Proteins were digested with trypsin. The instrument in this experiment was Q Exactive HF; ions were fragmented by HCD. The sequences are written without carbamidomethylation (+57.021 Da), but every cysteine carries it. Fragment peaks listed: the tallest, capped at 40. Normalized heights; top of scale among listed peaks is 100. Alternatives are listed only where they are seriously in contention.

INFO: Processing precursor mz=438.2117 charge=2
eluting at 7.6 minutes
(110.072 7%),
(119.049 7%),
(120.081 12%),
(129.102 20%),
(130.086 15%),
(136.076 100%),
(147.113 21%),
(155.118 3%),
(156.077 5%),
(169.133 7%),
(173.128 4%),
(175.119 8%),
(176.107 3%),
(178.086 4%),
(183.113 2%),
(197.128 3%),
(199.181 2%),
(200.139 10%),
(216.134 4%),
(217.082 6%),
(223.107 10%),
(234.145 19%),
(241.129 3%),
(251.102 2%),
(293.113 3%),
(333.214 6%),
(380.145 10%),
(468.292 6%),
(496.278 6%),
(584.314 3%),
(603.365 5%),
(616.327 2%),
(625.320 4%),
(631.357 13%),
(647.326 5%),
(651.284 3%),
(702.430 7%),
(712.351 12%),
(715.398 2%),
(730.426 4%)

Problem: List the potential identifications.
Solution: YSEYVSK
ID confidence: very strong

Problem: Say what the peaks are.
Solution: y1 (147.113) | y2 (234.145) | y3 (333.214) | y4 (496.278) | y5 (625.320) | y6 (712.351) | b2 (251.102) | b3 (380.145) | y1-H2O (129.102) | y1-NH3 (130.086) | y2-H2O (216.134) | a2 (223.107) | int. SE (217.082) | int. EY (293.113) | imm. Y (136.076)

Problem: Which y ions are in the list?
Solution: y1, y2, y3, y4, y5 and y6.

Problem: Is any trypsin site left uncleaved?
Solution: None present.